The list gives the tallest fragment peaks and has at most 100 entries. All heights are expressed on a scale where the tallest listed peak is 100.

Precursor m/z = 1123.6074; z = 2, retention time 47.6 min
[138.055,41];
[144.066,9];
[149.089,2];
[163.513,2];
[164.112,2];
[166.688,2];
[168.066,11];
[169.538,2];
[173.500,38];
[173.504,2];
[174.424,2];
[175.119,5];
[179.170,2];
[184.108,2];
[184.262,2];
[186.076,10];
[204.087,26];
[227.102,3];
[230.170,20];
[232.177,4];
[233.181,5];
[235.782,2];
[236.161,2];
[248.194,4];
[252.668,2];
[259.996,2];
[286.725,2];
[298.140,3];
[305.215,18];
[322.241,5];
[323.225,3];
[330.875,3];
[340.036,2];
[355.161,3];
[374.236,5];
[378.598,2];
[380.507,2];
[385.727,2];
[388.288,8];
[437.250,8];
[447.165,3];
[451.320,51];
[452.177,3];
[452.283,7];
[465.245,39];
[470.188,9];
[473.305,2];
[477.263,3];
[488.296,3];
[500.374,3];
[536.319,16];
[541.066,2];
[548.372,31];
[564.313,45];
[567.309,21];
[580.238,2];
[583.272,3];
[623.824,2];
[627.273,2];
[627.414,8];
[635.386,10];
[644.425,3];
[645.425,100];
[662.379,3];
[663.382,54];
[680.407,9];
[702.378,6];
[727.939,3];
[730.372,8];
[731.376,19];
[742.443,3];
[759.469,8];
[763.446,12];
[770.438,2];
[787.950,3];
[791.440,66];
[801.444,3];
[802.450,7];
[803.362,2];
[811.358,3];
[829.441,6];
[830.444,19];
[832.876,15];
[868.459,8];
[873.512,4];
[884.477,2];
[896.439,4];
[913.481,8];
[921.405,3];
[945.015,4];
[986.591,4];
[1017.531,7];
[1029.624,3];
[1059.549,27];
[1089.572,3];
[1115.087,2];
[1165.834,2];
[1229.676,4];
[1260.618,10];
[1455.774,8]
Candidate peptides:
1. (+304.21)-C(+57.02)VVQPEAGDLNNPPK(+304.21): very high, 99%
Modified residues: a TMTpro tag on the N-terminus, carbamidomethylation on C1 and a TMTpro tag on K15; Calculated monoisotopic mass: 2245.2022 Da; Share of listed intensity explained: 53%; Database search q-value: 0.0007; Protein: Inositol 1,4,5-trisphosphate-gated calcium channel ITPR1 (Itpr1, P29994); Residues: 37-51; Species: Rattus norvegicus
Peak assignments:
- 451.320: y1
- 548.372: y2
- 645.425: y3
- 759.469: y4
- 873.512: y5
- 986.591: y6
- 1229.676: y9
- 1455.774: y11
- 465.245: b1
- 564.313: b2
- 663.382: b3
- 791.440: b4
- 1017.531: b6
- 1260.618: b9
- 627.414: y3-H2O
- 742.443: y4-NH3
- 437.250: a1
- 536.319: a2
- 635.386: a3
- 763.446: a4
- 1115.087: precursor-NH3++
- 227.102: PE internal
- 298.140: PEA internal
- 355.161: QPE internal
- 470.188: PEAGD internal
- 583.272: PEAGDL internal
- 305.215: cleaved tag

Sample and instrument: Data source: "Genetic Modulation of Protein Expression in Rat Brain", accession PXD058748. The origin of the sample is Rattus norvegicus. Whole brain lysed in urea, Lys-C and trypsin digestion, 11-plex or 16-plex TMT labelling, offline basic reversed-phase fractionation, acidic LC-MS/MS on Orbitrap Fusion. Sample conditions: material: whole brain. Cleaved with trypsin. Spectra were recorded on Orbitrap Fusion using HCD fragmentation.